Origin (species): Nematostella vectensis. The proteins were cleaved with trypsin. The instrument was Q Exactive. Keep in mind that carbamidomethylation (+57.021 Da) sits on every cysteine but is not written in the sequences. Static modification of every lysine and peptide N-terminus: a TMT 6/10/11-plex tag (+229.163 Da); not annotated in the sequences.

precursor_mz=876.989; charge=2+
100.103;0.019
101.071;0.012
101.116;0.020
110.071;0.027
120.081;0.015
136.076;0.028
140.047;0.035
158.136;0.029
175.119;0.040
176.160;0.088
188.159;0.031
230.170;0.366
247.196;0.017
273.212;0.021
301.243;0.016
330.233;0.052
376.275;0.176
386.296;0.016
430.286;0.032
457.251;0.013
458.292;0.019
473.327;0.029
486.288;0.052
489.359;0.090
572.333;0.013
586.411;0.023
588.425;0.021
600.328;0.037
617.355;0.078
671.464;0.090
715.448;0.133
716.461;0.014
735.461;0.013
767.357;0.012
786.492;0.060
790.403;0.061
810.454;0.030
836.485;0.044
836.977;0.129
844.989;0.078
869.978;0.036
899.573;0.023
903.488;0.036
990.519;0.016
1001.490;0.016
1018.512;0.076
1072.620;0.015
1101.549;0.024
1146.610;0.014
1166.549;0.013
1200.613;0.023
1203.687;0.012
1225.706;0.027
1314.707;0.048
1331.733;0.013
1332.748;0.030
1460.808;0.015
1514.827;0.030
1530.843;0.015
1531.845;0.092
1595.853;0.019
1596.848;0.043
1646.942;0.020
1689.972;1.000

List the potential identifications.
- QQNW[Trp->Kynurenin]IDM[Oxidation]VLK, fairly confident

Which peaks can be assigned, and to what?
tag ion at 230.170, y1 at 376.275, y2 at 489.359, y4-CH4SO at 671.464, precursor-CH4SO 2+ at 844.989, b6 at 1018.512, b4 at 790.403, y5-CH4SO at 786.492, a1 at 330.233, b2 at 486.288, b3 at 600.328, b5 at 903.488, b7-CH4SO at 1101.549, b8-CH4SO at 1200.613, y6-CH4SO at 899.573, y3 at 588.425, a2 at 458.292, a6 at 990.519, b6-NH3 at 1001.490, a3 at 572.333, y4 at 735.461, immonium Q at 101.071, y8-CH4SO at 1203.687